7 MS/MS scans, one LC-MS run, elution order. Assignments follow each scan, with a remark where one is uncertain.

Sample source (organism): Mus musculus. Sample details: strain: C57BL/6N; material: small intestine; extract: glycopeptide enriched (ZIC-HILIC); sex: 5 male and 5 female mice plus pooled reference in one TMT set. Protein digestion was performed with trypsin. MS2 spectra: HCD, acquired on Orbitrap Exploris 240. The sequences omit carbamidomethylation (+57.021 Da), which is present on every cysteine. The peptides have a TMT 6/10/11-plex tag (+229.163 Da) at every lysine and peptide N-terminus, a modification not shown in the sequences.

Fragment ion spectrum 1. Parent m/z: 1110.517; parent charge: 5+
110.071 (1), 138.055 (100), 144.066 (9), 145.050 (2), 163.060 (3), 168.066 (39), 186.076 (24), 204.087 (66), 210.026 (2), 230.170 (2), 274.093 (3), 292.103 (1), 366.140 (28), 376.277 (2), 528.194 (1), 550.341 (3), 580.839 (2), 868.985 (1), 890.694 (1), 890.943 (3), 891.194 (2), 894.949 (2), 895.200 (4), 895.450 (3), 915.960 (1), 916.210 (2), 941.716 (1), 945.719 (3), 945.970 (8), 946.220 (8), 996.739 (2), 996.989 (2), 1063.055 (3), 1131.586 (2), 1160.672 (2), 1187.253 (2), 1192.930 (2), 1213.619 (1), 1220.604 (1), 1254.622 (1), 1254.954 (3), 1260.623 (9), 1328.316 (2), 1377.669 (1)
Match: TSGNVKDYVSINLCDHYGCVGNDSSK carrying about 1972 Da of N-glycan of unsettled composition (prob. 90%)
Marked peaks: 138.06 HexNAc fragment | 204.09 HexNAc | 168.07 HexNAc-2H2O | 366.14 HexHexNAc | 186.08 HexNAc-H2O | 144.07 HexNAc fragment | 1260.62 Y1^3+ | 946.22 Y1^4+ 2nd isotope | 945.97 Y1^4+ isotope | 895.20 Y0^4+ isotope | 945.72 Y1^4+ | 895.45 Y0^4+ 2nd isotope | 550.34 y3 | 1063.06 b15^2+ | 1328.32 Y2^3+ | 894.95 Y0^4+ | 1192.93 Y0^3+ | 230.17 tag ion | 580.84 b7^2+ | 1131.59 b16^2+ | 1160.67 b7 | 376.28 y1 | 528.19 Hex2HexNAc | 110.07 immonium H | 868.99 b12^2+

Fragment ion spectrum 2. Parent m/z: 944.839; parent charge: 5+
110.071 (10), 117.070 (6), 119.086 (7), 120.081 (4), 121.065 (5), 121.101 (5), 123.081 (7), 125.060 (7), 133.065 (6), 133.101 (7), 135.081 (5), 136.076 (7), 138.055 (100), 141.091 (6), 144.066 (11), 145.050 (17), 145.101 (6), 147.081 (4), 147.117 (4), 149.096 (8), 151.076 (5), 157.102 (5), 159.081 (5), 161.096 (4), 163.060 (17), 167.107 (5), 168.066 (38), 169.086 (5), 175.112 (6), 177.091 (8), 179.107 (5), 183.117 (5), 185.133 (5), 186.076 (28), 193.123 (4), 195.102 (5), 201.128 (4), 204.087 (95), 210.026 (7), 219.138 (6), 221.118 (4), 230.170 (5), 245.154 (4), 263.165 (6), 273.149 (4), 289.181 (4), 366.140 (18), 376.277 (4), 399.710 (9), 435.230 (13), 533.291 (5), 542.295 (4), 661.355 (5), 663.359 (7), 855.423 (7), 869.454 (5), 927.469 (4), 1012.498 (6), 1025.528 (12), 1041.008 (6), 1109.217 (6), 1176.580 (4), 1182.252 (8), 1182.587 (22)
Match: unassigned

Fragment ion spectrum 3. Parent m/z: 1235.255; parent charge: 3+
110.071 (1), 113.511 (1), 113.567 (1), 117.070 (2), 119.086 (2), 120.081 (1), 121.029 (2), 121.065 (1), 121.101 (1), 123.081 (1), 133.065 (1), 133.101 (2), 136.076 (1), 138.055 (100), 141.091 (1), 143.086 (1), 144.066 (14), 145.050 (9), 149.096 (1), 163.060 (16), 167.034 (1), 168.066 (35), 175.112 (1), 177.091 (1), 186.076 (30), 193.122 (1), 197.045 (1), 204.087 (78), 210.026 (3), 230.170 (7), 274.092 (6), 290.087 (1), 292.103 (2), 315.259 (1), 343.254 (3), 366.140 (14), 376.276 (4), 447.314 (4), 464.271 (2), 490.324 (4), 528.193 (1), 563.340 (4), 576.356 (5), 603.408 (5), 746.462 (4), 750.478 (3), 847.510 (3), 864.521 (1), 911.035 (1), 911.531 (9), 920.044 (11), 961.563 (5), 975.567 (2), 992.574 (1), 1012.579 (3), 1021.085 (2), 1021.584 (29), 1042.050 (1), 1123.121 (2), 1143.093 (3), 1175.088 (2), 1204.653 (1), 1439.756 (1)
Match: IFIFNQTGIEAK plus an N-glycan near 1865 Da; its composition is open (prob. 90%)
Marked peaks: 138.06 HexNAc fragment | 204.09 HexNAc | 168.07 HexNAc-2H2O | 186.08 HexNAc-H2O | 1021.58 Y1^2+ | 144.07 HexNAc fragment | 366.14 HexHexNAc | 920.04 Y0^2+ | 230.17 tag ion | 603.41 b3 | 576.36 y3 | 490.32 b2 | 376.28 y1 | 746.46 y5 | 447.31 y2 | 343.25 b1 | 750.48 b4 | 847.51 y6 | 1123.12 Y2^2+ | 975.57 y7 | 120.08 immonium F | 315.26 a1 | 992.57 b6 | 528.19 Hex2HexNAc | 864.52 b5

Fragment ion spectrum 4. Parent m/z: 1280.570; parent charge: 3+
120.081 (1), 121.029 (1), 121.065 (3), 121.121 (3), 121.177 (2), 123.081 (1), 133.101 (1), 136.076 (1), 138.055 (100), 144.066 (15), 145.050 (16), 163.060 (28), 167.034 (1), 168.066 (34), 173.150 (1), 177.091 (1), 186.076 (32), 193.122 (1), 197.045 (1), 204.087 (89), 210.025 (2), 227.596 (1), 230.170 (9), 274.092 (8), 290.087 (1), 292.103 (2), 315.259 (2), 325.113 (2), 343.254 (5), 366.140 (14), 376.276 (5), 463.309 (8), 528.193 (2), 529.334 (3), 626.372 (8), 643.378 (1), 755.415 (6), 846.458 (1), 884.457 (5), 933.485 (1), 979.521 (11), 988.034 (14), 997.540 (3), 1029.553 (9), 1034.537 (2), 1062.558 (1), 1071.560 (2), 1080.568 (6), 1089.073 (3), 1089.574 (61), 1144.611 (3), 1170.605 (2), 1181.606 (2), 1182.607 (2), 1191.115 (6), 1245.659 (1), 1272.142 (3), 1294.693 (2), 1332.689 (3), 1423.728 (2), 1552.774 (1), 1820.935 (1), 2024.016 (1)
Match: LWNSTFLEEYSK carrying about 1865 Da of N-glycan of unsettled composition (prob. 90%)
Marked peaks: 138.06 HexNAc fragment | 204.09 HexNAc | 1089.57 Y1^2+ | 168.07 HexNAc-2H2O | 186.08 HexNAc-H2O | 144.07 HexNAc fragment | 366.14 HexHexNAc | 988.03 Y0^2+ | 230.17 tag ion | 463.31 y2 | 626.37 y3 | 1191.12 Y2^2+ | 755.42 y4 | 343.25 b1 | 376.28 y1 | 884.46 y5 | 997.54 y6 | 529.33 b2 | 1272.14 Y3^2+ | 1332.69 y9 | 1144.61 y7 | 315.26 a1 | 528.19 Hex2HexNAc | 136.08 immonium Y | 1245.66 y8 | 120.08 immonium F | 643.38 b3

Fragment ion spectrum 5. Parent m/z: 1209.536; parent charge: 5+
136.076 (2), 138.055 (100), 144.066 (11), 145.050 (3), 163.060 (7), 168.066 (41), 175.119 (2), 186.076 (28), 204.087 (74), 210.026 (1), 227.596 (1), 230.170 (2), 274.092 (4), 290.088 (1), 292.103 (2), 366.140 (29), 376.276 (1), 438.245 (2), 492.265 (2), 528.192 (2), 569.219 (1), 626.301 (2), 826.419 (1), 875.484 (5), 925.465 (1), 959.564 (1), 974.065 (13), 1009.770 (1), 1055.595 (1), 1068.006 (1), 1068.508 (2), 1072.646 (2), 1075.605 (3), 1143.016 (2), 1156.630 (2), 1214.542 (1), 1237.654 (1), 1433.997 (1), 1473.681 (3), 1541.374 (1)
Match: unassigned

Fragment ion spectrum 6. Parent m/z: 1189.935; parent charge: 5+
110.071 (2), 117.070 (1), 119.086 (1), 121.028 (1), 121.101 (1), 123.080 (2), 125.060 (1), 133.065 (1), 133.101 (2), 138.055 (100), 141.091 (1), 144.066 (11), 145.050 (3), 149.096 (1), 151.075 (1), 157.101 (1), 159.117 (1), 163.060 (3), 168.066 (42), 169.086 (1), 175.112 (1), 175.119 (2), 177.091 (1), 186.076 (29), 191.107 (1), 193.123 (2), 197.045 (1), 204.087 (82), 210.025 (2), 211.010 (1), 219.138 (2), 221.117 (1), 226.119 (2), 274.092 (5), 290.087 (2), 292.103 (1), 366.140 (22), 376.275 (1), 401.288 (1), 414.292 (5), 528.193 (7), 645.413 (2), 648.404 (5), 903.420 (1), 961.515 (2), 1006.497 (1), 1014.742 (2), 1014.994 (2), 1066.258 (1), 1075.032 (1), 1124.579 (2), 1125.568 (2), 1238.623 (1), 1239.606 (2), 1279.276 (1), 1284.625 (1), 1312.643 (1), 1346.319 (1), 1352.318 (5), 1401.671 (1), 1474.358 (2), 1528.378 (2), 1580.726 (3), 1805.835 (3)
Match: AIPHPDFNMSLLNEHTPQPEDDYSNDLMLLR, glycosylated (about 2093 Da of glycan, composition uncertain), taking the precursor as the M+1 isotope peak (prob. 90%)
Marked peaks: 138.06 HexNAc fragment | 204.09 HexNAc | 168.07 HexNAc-2H2O | 186.08 HexNAc-H2O | 366.14 HexHexNAc | 144.07 HexNAc fragment | 528.19 Hex2HexNAc | 1352.32 Y1^3+ | 414.29 b2 | 648.40 b4 | 1805.84 y15 | 1580.73 y13 | 645.41 y5 | 175.12 y1 | 1239.61 y10 | 1124.58 y9 | 110.07 immonium H | 226.12 int. PQ | 961.52 y8 | 903.42 y15^2+ | 1284.63 Y0^3+ | 401.29 y3

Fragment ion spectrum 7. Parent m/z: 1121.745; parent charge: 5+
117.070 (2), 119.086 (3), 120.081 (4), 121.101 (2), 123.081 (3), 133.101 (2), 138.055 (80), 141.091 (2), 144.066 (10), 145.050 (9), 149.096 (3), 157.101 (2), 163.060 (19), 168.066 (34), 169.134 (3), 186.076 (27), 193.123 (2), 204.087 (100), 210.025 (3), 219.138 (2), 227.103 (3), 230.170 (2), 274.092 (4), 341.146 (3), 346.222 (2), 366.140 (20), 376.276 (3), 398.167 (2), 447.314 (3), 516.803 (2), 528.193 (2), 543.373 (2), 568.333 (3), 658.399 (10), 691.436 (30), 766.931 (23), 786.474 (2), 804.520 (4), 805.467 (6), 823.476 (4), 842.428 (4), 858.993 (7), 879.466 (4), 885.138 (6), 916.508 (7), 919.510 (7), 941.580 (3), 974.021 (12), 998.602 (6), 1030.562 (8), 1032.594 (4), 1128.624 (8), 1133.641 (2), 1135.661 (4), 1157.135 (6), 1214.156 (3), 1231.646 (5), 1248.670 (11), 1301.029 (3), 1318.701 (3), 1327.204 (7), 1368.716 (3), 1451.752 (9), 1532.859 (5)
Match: VTLDFNLTDPENGPVLDDALPNSVHGHIPFAK, glycosylated (about 1703 Da of glycan, composition uncertain), taking the precursor as the M+1 isotope peak (prob. 90%)
Marked peaks: 204.09 HexNAc | 138.06 HexNAc fragment | 168.07 HexNAc-2H2O | 691.44 y4 | 186.08 HexNAc-H2O | 766.93 y12^2+ | 366.14 HexHexNAc | 974.02 y16^2+ | 1248.67 b9 | 144.07 HexNAc fragment | 658.40 b4 | 1128.62 y19^2+ | 1030.56 y17^2+ | 858.99 y14^2+ | 1327.20 y23^2+ | 919.51 b6 | 916.51 y15^2+ | 885.14 y23^3+ | 1157.14 y20^2+ | 998.60 y7 | 805.47 b5 | 1532.86 y12 | 1231.65 b9-NH3 | 1135.66 y8 | 1032.59 b7 | 804.52 y5 | 823.48 y13^2+ | 120.08 immonium F | 341.15 int. PEN | 376.28 y1 | 1368.72 Y1^3+ | 1301.03 Y0^3+ | 568.33 y8^2+ | 227.10 int. PE | 1318.70 y23-NH3^2+ | 941.58 y6 | 1214.16 y21^2+ | 447.31 y2 | 528.19 Hex2HexNAc | 398.17 int. PENG | 1133.64 b8 | 543.37 b3 | 346.22 y4^2+ | 230.17 tag ion